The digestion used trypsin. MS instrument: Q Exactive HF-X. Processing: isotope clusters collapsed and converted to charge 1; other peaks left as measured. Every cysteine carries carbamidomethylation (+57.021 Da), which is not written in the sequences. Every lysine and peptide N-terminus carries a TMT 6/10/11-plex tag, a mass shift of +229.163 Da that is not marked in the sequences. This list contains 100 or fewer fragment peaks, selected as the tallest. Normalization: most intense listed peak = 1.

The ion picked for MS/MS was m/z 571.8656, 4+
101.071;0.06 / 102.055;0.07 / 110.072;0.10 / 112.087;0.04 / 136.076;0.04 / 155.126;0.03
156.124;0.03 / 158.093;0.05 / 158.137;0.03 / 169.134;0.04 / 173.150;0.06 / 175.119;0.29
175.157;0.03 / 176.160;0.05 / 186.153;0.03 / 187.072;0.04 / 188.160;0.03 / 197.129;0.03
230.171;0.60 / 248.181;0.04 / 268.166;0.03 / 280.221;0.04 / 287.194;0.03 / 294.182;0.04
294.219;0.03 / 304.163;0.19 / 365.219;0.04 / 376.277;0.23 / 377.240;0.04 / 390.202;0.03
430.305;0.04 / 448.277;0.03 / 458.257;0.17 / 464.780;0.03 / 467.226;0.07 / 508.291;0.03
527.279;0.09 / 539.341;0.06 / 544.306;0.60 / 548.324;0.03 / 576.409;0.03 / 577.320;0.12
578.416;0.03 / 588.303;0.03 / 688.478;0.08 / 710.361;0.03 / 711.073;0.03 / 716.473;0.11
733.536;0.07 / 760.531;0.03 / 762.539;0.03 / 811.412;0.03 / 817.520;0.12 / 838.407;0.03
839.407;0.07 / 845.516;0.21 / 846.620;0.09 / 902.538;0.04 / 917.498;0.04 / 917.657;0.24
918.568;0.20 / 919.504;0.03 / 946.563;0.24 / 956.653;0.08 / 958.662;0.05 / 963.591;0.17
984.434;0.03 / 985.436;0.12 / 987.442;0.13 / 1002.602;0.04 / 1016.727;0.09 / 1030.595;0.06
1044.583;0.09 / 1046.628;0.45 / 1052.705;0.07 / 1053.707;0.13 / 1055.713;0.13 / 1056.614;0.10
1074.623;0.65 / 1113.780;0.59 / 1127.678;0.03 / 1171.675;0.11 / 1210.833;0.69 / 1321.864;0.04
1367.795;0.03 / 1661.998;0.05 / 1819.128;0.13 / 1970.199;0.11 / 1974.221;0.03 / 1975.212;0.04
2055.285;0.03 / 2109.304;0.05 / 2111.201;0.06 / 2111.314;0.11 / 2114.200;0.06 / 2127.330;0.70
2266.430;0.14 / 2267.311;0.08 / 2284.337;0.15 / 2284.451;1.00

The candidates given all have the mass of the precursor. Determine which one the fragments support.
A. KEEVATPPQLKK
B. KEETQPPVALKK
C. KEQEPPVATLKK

Option B.

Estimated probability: 0.99
Ions assigned:
Imm-Q 101.071
Imm-E 102.055
whole tag 230.171
internal PVA 268.166
internal PPV 294.182
b1++ 294.219
internal PPVA 365.219
y1 376.277
b4-H2O++ 464.780
a2 688.478
b2 716.473
y2 733.536
a3 817.520
b3 845.516
y3 846.620
y4 917.657
a4 918.568
b4 946.563
y5 1016.727
a5 1046.628
b5-H2O 1056.614
b5 1074.623
y6 1113.780
b6 1171.675
y7 1210.833
y8-NH3 1321.864
b8 1367.795
precursor 2284.451